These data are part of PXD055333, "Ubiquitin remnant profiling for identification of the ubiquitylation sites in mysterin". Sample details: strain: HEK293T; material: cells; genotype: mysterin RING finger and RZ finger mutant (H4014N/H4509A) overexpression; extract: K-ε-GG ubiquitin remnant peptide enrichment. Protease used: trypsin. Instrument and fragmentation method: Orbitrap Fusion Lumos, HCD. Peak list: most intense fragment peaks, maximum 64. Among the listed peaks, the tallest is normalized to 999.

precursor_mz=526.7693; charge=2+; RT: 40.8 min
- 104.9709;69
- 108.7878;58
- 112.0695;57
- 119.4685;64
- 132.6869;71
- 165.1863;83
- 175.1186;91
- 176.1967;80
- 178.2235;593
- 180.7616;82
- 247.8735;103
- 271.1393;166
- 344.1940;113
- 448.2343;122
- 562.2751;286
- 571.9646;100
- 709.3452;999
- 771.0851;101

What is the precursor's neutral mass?
Subtract 1.00728 from the m/z and multiply the result by 2: 1051.524 Da.

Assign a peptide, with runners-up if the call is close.
TK[GG]FNLC[Carbamidomethyl]R, 99%

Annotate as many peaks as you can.
| m/z | ion |
|---|---|
| 175.1186 | y1 |
| 448.2343 | y3 |
| 562.2751 | y4 |
| 709.3452 | y5 |
| 344.1940 | b2 |

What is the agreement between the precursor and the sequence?
The error is +0.7 ppm, given a calculated m/z of 526.7689.

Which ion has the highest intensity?
You are looking at y5 at m/z 709.3452, which corresponds to the last 5 residues (FNLCR), charge 1+.